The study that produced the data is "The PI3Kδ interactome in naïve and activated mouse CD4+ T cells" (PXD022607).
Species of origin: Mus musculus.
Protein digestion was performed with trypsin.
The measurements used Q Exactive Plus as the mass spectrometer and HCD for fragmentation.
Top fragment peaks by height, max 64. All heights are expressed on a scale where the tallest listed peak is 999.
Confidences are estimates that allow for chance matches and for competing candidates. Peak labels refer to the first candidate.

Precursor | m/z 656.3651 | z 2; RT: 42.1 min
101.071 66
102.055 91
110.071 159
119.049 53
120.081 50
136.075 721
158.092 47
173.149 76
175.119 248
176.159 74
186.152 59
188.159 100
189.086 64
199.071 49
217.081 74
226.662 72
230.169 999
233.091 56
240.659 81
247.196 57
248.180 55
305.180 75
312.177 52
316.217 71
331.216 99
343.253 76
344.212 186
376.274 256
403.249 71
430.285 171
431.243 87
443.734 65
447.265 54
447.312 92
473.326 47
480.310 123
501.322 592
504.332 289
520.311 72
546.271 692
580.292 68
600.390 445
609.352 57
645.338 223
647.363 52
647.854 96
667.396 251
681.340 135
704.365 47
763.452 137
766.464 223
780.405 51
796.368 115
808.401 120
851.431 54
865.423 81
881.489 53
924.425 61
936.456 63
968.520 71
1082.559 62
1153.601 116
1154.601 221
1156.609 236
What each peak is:
- 376.27: y1
- 447.31: y2
- 504.33: y3
- 667.40: y4
- 766.46: y5
- 881.49: y6
- 968.52: y7
- 344.21: b1
- 431.24: b2
- 546.27: b3
- 645.34: b4
- 808.40: b5
- 865.42: b6
- 936.46: b7
- 430.29: y2-NH3
- 316.22: a1
- 403.25: a2
- 780.41: a5
- 647.36: prec-H2O++
- 647.85: prec-NH3++
- 136.08: immonium Y
- 230.17: whole tag
Leading candidate: (+229.16)-NSDVYGAK(+229.16) [99%]
Mods: a TMT 6/10/11-plex tag on the N-terminus and a TMT 6/10/11-plex tag on K8
Mass error: -6.1 ppm
Intensity explained: 52%
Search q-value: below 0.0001
Protein: SHC SH2 domain-binding protein 1 (Shcbp1, Q9Z179)
Position in protein: 481-488
Observed mass: 1310.716 Da